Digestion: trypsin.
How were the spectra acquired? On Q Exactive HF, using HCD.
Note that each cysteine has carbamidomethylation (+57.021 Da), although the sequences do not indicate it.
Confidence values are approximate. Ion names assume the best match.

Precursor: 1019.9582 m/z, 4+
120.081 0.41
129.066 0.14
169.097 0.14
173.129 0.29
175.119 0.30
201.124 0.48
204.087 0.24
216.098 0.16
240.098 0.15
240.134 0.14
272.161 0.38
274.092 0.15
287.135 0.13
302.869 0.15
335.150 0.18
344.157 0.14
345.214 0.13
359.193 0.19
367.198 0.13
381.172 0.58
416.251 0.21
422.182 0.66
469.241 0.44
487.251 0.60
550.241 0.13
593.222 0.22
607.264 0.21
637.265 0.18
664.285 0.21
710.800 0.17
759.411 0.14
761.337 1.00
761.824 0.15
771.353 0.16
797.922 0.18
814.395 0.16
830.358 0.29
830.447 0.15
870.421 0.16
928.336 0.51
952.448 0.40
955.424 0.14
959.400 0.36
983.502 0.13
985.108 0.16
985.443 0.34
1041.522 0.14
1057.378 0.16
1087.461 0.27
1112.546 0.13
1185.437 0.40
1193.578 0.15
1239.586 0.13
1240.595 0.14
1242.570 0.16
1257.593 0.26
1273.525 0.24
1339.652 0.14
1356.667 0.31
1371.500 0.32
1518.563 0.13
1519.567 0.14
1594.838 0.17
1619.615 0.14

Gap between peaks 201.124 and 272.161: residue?
For a gap of 71.037, the match is alanine (A), with residue mass 71.037.

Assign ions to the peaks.
175.119 = y1 | 335.150 = y2 | 422.182 = y3 | 550.241 = y4 | 607.264 = y5 | 664.285 = y6 | 761.337 = y7 | 381.172 = y7^2 | 928.336 = y8 | 1057.378 = y9 | 1185.437 = y11 | 593.222 = y11^2 | 1371.500 = y13 | 1518.563 = y14 | 1619.615 = y15 | 201.124 = b2 | 272.161 = b3 | 359.193 = b4 | 487.251 = b5 | 814.395 = b8 | 1041.522 = b10 | 1257.593 = b12 | 1356.667 = b13 | 830.358 = y8-98 | 959.400 = y9-98 | 1087.461 = y11-98 | 1273.525 = y13-98 | 637.265 = y13-98^2 | 710.800 = y14-98^2 | 955.424 = y19-98^2 | 469.241 = b5-18 | 1239.586 = b12-18 | 173.129 = a2 | 129.066 = internal GA | 216.098 = internal SQ | 287.135 = internal ASQ | 344.157 = internal QSQ | 120.081 = imm. F | 1240.595 = b12-18 iso1 | 1519.567 = y14 iso1

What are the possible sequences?
SLASQPTELNSEVLEQSQQSTSLTFGEGAES[+79.9663]PGGQSCR
How sure: very high

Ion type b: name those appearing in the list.
b2, b3, b4, b5, b8, b10, b12 and b13.

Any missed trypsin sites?
Zero missed sites.

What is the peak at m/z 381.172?
That peak, m/z 381.172, is y7^2: the last 7 residues (PGGQSCR), charge 2+.

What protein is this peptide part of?
FERM, ARHGEF and pleckstrin domain-containing protein 1 (FARP1, Q9Y4F1), residues 373 to 410.